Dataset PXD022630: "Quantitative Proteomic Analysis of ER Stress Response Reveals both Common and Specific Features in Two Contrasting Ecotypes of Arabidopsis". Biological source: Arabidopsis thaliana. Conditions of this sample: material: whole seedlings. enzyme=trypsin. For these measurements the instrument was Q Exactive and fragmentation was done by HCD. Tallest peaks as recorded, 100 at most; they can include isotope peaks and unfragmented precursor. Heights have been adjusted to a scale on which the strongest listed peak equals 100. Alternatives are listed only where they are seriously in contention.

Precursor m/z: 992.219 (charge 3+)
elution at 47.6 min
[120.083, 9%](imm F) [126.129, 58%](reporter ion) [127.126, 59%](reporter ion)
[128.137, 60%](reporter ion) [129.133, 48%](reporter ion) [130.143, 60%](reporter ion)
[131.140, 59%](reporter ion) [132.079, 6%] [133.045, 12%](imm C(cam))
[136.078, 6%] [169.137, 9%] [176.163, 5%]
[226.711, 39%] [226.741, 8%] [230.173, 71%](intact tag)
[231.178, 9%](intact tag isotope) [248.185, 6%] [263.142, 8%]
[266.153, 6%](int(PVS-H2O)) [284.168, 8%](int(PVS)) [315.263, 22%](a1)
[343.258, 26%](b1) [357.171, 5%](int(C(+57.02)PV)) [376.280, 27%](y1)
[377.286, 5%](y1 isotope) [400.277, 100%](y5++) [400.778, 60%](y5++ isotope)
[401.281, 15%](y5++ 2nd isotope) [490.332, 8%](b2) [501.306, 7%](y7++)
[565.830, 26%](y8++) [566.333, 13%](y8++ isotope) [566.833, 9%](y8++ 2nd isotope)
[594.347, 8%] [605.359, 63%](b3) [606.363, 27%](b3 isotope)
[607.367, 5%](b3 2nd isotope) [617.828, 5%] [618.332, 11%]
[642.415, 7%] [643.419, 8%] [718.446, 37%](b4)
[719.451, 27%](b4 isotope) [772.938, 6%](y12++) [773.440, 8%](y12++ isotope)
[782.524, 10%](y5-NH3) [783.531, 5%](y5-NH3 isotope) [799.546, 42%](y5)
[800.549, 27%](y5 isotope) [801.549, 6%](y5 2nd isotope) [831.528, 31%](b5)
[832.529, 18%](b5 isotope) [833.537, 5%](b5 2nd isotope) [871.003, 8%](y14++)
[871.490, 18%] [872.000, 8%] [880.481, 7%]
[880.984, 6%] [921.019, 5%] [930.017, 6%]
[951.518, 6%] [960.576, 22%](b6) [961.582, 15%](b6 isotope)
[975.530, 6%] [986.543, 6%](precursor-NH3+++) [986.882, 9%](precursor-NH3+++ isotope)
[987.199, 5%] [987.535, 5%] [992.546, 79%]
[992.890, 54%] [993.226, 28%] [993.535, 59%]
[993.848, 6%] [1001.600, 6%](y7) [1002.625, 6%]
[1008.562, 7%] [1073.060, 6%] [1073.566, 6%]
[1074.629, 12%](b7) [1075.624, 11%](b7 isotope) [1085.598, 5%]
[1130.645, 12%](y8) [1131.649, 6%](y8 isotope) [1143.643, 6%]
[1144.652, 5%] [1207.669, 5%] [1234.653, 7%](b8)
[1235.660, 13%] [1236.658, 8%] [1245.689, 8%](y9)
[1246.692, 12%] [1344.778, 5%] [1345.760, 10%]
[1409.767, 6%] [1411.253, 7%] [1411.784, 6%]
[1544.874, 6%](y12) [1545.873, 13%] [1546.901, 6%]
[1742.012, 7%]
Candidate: (+229.16)-IFDLIENC(+57.02)PVSLVDESDGPIRK(+229.16) [99%]
PTMs: a TMT 6/10/11-plex tag on the N-terminus, carbamidomethylation on C8 and a TMT 6/10/11-plex tag on K22
Intensity explained: 68%
Cleavages seen: 14 of 21
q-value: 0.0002
Order not fixed by the main ion series: P9-V10, S11-V13, S16-D17, G18-R21